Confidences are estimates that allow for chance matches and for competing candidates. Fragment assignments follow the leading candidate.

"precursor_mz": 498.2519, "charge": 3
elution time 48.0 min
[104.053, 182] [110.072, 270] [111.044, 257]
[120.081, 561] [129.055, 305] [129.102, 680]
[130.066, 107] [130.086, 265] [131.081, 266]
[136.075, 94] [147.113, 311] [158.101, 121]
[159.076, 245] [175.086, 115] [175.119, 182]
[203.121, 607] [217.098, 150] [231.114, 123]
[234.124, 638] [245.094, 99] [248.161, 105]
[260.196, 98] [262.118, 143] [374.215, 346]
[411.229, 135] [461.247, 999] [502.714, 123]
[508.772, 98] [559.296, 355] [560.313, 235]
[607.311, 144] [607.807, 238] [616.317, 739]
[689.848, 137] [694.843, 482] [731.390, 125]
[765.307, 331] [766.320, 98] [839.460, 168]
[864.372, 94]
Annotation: y_1 +K at 147.113 | y_2 +T at 248.161 | y_7 at 731.390 | y_9++ +ER at 508.772 | y_10++ +T at 559.296 | y_11++ +N at 616.317 | y_12++ +F at 689.848 | b_2 +NF at 262.118 | y_1-H2O at 129.102 | y_1-NH3 at 130.086 | y_11-H2O++ at 607.311 | y_11-NH3++ at 607.807 | b_2-NH3 at 245.094 | a_2 at 234.124 | F immonium at 120.081
First choice: NFNTERPPTTSTK
Assignment confidence: high, 99%
Modified residues: none
Share of listed intensity explained: 43%
Bond coverage: 7 of 12
Protein's organism: Nematostella vectensis
Cleavage: one end was not made by the enzyme

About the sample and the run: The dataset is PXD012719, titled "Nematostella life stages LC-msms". organism=Nematostella vectensis. Enzymatic digestion was performed using trypsin. These are HCD spectra acquired on Q Exactive.